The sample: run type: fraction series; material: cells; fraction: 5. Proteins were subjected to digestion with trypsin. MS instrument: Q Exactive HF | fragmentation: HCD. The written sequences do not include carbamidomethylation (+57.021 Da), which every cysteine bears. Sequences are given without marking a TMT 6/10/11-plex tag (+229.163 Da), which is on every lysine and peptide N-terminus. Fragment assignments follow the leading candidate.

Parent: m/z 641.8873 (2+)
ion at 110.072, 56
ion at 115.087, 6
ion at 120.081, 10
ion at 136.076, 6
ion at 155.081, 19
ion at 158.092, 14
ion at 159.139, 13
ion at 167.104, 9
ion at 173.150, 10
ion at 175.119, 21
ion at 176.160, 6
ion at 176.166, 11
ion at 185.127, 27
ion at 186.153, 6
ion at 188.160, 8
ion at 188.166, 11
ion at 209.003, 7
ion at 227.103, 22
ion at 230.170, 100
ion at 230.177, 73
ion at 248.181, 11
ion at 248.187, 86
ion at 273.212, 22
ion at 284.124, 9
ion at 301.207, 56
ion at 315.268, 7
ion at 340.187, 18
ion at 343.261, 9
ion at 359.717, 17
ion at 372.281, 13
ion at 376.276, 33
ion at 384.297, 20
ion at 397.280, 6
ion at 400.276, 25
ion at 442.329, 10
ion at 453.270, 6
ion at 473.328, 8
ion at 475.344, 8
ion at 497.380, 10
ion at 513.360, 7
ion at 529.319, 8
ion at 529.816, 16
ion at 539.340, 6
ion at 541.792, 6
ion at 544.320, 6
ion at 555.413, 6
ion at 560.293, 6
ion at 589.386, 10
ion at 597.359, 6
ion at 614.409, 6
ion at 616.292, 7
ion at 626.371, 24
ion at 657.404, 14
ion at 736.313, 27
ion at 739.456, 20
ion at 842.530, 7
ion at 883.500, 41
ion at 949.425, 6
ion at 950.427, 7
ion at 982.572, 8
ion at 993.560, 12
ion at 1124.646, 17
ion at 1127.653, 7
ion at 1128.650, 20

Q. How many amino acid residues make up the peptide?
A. 11 residues long.

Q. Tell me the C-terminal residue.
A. R, arginine.

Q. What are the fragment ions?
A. 158.092 = y1-NH3; 175.119 = y1; 230.170 = tag ion; 273.212 = a1; 301.207 = b1; 340.187 = internal-PEI; 372.281 = a2; 400.276 = b2; 453.270 = internal-PEIL; 544.320 = y6; 626.371 = b4; 657.404 = y7; 739.456 = b5; 883.500 = y9; 982.572 = y10

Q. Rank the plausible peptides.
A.
1) AVPEILAAGGR (99%)

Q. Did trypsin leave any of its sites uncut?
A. Missed sites: 0.

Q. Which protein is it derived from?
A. eIF-2-alpha kinase GCN2 (EIF2AK4, Q9P2K8), residues 1341 to 1351.

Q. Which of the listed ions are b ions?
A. b1, b2, b4 and b5.